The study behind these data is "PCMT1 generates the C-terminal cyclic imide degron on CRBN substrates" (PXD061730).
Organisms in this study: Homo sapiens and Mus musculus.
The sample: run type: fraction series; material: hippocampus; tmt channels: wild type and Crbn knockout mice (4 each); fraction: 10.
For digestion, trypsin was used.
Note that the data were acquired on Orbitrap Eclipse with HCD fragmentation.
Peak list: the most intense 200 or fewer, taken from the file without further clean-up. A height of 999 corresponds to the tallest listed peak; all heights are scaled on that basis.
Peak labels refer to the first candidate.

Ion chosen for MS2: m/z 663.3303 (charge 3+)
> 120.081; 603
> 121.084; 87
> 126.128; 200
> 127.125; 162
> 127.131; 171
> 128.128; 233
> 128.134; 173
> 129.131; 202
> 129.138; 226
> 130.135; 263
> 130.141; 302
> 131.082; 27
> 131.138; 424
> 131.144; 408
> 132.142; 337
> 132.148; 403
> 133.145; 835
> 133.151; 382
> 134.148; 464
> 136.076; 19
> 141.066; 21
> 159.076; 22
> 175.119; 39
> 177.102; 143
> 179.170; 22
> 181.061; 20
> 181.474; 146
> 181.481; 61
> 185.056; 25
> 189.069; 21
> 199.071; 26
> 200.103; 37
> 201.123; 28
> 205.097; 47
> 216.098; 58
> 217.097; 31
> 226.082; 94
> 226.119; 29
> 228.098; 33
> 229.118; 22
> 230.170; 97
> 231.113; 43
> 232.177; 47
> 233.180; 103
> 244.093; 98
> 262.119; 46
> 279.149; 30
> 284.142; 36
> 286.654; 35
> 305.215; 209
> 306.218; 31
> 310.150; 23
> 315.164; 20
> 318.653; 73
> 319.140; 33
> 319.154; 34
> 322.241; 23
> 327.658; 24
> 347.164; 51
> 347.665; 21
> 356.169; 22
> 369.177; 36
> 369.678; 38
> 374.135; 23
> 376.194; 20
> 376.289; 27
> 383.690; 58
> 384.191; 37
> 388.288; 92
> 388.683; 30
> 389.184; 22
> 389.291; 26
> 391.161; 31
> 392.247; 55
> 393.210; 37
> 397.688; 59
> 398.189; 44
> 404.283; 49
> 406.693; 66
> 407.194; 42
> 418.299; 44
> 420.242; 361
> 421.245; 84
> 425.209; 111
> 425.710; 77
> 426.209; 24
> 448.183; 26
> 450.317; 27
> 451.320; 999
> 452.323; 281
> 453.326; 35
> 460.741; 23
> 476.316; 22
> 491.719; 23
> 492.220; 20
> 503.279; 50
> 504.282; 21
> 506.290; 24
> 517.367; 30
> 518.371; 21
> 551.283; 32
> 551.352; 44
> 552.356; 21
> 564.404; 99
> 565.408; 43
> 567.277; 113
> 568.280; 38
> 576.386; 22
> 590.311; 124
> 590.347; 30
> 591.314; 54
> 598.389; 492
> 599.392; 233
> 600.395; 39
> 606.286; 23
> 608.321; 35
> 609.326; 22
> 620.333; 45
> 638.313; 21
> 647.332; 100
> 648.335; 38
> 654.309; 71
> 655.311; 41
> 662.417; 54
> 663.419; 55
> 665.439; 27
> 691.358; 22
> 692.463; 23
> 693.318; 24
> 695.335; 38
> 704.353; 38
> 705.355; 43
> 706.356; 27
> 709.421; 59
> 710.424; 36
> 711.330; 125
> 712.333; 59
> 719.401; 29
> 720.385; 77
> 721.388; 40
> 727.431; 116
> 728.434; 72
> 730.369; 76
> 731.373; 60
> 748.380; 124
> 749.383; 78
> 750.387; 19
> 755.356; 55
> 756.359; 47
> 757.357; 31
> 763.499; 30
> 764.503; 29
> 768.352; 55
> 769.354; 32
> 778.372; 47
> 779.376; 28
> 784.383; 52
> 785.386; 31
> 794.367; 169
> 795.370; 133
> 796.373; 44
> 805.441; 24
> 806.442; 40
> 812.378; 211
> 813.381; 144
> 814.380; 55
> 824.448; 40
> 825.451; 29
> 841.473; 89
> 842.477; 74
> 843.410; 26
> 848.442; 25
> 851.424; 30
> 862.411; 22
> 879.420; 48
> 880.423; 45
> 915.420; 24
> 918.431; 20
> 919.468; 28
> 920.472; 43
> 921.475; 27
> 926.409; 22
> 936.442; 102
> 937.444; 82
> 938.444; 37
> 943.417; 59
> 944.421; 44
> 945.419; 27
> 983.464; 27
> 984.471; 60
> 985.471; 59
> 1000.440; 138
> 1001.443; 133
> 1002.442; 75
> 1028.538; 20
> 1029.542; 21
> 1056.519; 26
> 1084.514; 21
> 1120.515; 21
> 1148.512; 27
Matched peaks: y1 = 451.320, tag reporter = 133.145, F immonium = 120.081, y2 = 598.389, tag reporter = 134.148, tag reporter = 131.138, tag reporter = 131.144, tag reporter = 132.148, tag reporter = 133.151, b1 = 420.242, tag reporter = 132.142, tag reporter = 130.141, y1 isotope = 452.323, tag reporter = 130.135, tag reporter = 128.128, y2 isotope = 599.392, tag reporter = 129.138, b5 = 812.378, cleaved tag = 305.215, tag reporter = 129.131, tag reporter = 126.128, tag reporter = 128.134, tag reporter = 127.131, b5-H2O = 794.367, tag reporter = 127.125, b5 isotope = 813.381, internal GF-CO = 177.102, b7 = 1000.440, b5-H2O isotope = 795.370, b7 isotope = 1001.443, b4 = 711.330, b5-CH4SO = 748.380, b3-CH4SO = 590.311, y3 = 727.431, b2 = 567.277, b7-CH4SO = 936.442, b4-CH4SO = 647.332, internal NE = 244.093, internal NE-H2O = 226.082, y4 = 841.473, F immonium isotope = 121.084, b1 isotope = 421.245, b7-CH4SO isotope = 937.444, b5-CH4SO isotope = 749.383, b7 2nd isotope = 1002.442, y4 isotope = 842.477, y3 isotope = 728.434, b3 = 654.309, y3-H2O = 709.421, b6 = 943.417, b4 isotope = 712.333, internal NE-CO = 216.098, a1 = 392.247, b5 2nd isotope = 814.380, b3-CH4SO isotope = 591.314, a5 = 784.383, b2-CH4SO = 503.279, b6-CH4SO = 879.420, internal GF = 205.097, internal FN = 262.119, b6-CH4SO isotope = 880.423, b6 isotope = 944.421, b5-H2O 2nd isotope = 796.373, b3 isotope = 655.311, y4-NH3 = 824.448, y2 2nd isotope = 600.395, b2 isotope = 568.280, b4-CH4SO isotope = 648.335, b7-CH4SO 2nd isotope = 938.444, y3-H2O isotope = 710.424, y1 2nd isotope = 453.326, internal GFN = 319.140, a5 isotope = 785.386, cleaved tag isotope = 306.218, internal FNE = 391.161, y4-NH3 isotope = 825.451, b6 2nd isotope = 945.419, internal GT-CO = 131.082, internal GFNE = 448.183, a6 = 915.420, b4-H2O = 693.318, internal GT = 159.076, internal MG = 189.069, internal GT-H2O = 141.066, b2-CH4SO isotope = 504.282, y6-NH3 isotope = 1029.542, y6-NH3 = 1028.538, b5-CH4SO 2nd isotope = 750.387
Rank 1: (tmtpro)-DM(ox)SGTMGFNEFK(tmtpro)
Probability: 0.99
Other candidates: none
Elemental formula: C74[13C]14H136N16[15N]4O27S2; Calculated mass: 1986.9676 Da; Precursor mass error: +0.7 ppm; Explained intensity: 75%; Backbone bonds with an ion: 11 of 11; Precursor neutral mass: 1986.969 Da